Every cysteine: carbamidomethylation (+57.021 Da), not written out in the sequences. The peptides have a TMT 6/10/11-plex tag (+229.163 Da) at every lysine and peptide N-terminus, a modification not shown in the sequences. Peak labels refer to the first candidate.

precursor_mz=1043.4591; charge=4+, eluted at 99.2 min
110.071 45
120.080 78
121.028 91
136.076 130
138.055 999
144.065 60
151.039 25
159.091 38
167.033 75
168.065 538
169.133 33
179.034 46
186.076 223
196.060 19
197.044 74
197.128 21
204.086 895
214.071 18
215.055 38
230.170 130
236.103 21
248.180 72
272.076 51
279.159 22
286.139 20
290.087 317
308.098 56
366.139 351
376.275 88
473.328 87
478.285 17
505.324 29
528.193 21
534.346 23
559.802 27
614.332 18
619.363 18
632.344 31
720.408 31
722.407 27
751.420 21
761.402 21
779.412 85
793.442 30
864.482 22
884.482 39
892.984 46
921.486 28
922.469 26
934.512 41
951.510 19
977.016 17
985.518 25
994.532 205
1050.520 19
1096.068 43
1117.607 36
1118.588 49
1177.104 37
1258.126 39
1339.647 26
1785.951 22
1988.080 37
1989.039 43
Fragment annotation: 120.080 imm(F) | 138.055 ox HexNAc fragment | 144.065 ox HexNAc fragment | 159.091 imm(W) | 168.065 ox HexNAc-2H2O | 186.076 ox HexNAc-H2O | 204.086 ox HexNAc | 230.170 intact tag | 366.139 ox HexHexNAc | 376.275 y1 | 478.285 b2 | 528.193 ox Hex2HexNAc | 534.346 y3 | 722.407 b4 | 793.442 b5 | 864.482 b6 | 892.984 Y0 2+ | 921.486 y6 | 951.510 b7 | 994.532 Y1 2+ | 1096.068 Y2 2+ | 1177.104 Y3 2+ | 1258.126 Y4 2+ | 1988.080 Y1
Proposed peptide: TFMLAASWNGTK with an N-glycan of about 2385 Da, composition not settled, taking the precursor as the M+1 isotope peak (90%)

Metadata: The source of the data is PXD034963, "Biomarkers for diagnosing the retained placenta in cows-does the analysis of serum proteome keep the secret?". The biological source of the sample is Bos taurus. Experimental condition: material: serum; time: 12-24 h after calving; mixed groups: retained placenta and physiologic puerperium samples plus pooled internal standard. Protease used: trypsin. Spectra from Q Exactive.